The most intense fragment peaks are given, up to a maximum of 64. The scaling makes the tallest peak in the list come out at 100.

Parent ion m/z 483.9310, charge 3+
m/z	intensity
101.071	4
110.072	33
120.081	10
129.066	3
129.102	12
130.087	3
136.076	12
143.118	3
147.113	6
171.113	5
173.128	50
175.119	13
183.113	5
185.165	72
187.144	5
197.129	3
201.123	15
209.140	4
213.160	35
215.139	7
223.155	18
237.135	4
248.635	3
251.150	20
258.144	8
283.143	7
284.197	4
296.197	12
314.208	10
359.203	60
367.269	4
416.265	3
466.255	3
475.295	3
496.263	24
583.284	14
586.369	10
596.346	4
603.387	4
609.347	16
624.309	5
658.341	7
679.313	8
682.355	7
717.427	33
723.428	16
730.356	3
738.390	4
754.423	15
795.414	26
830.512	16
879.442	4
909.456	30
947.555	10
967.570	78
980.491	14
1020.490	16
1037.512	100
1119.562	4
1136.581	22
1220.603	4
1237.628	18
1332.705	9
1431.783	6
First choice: VLTVGANGELHPSR
Probability correct: 0.99
PTMs: none | Elemental formula: C62H104N20O20 | Calculated mass: 1448.7736 Da | Precursor mass error: -1.7 ppm | Share of listed intensity explained: 67% | Cleavages seen: 11 of 13 | Neutral mass: 1448.771 Da
What each peak is:
101.071 int. GA-CO
110.072 H immonium
129.066 int. GA
173.128 int. TV-CO
175.119 y1
183.113 int. TV-H2O
185.165 a2
187.144 int. LT-CO
197.129 int. LT-H2O
201.123 int. TV
213.160 b2
215.139 int. LT
223.155 int. LH-CO
248.635 y4++
251.150 int. LH
258.144 int. TVG
296.197 b3-H2O
314.208 b3
359.203 y3
496.263 y4
609.347 y5
738.390 y6
795.414 y7
909.456 y8
980.491 y9
1020.490 y10-NH3
1037.512 y10
1119.562 y11-NH3
1136.581 y11
1220.603 y12-NH3
1237.628 y12
1332.705 y13-H2O

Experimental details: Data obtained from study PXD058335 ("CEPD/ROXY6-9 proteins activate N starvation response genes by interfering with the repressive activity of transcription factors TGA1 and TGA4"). The sample originates from Arabidopsis thaliana. Sample details: strain: Col-0; material: root; treatment: biotin 150 µM, 1 h; extract: streptavidin pull-down of biotinylated proteins. Protease for the digest: trypsin. Data acquired on Q Exactive HF. Fragments with a clear isotope pattern were recalculated as singly charged ions.